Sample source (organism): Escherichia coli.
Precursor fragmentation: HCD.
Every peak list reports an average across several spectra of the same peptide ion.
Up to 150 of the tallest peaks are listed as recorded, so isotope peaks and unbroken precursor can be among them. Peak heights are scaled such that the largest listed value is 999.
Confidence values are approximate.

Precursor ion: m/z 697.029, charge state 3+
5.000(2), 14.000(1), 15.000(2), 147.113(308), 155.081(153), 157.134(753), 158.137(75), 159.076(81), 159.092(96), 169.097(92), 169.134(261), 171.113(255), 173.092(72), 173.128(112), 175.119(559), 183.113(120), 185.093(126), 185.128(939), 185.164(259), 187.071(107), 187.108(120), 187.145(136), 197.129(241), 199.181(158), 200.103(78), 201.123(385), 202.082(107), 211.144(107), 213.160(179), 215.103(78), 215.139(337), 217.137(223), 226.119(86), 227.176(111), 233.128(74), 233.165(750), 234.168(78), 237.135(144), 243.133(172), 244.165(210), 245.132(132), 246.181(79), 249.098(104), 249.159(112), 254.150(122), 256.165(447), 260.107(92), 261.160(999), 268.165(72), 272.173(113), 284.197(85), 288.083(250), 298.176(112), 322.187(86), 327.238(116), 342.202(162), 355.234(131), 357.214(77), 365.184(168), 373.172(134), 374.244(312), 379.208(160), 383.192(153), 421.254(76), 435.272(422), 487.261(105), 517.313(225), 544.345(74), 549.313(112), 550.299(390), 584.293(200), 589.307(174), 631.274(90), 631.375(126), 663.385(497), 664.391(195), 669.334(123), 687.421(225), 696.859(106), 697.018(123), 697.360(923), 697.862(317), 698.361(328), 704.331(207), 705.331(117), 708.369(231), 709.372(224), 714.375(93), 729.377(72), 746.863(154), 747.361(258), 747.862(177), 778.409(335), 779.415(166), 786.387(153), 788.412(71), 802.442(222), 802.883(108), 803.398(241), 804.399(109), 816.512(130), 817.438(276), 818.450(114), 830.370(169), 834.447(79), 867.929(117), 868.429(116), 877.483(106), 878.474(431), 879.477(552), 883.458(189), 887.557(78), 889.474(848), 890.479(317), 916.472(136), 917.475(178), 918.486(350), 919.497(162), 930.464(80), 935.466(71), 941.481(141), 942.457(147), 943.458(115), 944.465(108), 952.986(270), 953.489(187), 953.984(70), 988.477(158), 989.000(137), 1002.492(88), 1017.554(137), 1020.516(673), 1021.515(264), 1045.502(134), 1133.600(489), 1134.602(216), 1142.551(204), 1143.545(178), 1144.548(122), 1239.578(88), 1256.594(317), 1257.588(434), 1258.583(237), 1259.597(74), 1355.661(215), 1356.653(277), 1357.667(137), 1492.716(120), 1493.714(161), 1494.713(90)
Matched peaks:
175.119,y1
322.187,y2
435.272,y3
550.299,y4
663.385,y5
778.409,y6
941.481,y7
1142.551,y9
1257.588,y10
1356.653,y11
1493.714,y12
747.361,y12 2+
867.929,y14 2+
917.475,y15 2+
952.986,y16 2+
185.128,b2
256.165,b3
355.234,b4
1239.578,y10-H2O
802.883,y13-NH3 2+
1017.554,b10-NH3
157.134,a2
327.238,a4
284.197,internal-AVL
342.202,internal-IDL
379.208,internal-LQH
158.137,a2 isotope
664.391,y5 isotope
747.862,y12 2+ isotope
779.415,y6 isotope
868.429,y14 2+ isotope
953.489,y16 2+ isotope
953.984,y16 2+ 2nd isotope
1143.545,y9 isotope
1144.548,y9 2nd isotope
1258.583,y10 isotope
1259.597,y10 2nd isotope
1357.667,y11 isotope
1494.713,y12 isotope
Sequences that fit:
1) IAAVLQHVN(deam)SNYDIDLFR: 0.95
Intensity explained: 30%; Cleavages seen: 14 of 17; Protein: Alanine--tRNA ligase (alaS, P00957); Position in protein: 244-261; Residues whose order the peaks leave open: I1-A2, L5-Q6, S10-N11